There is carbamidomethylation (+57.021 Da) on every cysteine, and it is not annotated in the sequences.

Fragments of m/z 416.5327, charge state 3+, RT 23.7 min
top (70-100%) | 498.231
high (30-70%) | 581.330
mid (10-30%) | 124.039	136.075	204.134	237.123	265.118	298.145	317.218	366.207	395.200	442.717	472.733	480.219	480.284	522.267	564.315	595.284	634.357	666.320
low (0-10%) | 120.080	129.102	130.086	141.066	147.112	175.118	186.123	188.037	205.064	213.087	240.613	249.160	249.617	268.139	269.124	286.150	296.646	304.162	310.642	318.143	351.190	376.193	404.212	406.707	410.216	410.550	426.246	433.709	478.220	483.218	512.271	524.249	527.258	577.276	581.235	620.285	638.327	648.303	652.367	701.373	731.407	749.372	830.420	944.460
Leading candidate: GM[Oxidation]VNEHFLER
Conf.: 99%
Mods: oxidation on M2
Elemental formula: C53H82N16O17S
Calculated mass: 1246.5765 Da
Mass error: -0.1 ppm
Explained intensity: 20%
Cleavages seen: 7 of 9
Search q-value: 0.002
Protein match: Hydroxypyruvate reductase (FEAC_28300, A0A0D8FQ46)
Residues: 198-207
Organism: Ferrimicrobium acidiphilum
Order not shown by the fragments: G1-M2, F7-L8
Peak annotations: 120.080: F immonium, 141.066: b2-CH4SO, 175.118: y1, 205.064: b2, 286.150: y2-H2O, 304.162: y2, 351.190: y5²⁺, 395.200: precursor-CH4SO³⁺, 406.707: y6-H2O²⁺, 472.733: y7²⁺, 483.218: b5-CH4SO, 522.267: y8²⁺, 564.315: y4, 701.373: y5, 830.420: y6, 944.460: y7
Apparently also in the isolation window: ERPDPATYIGK (3+), giving 147.112: y1, 204.134: y2, 317.218: y3, 480.284: y4, 498.231: b4, 581.330: y5, 595.284: b5, 652.367: y6, 666.320: b6

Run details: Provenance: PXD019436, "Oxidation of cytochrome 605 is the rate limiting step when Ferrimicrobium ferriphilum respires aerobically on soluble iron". The sample derives from Ferrimicrobium acidiphilum DSM 19497. The sample: strain: DSM 19497; material: cells. The protease used was trypsin. For these measurements the instrument was Orbitrap Fusion and fragmentation was done by HCD.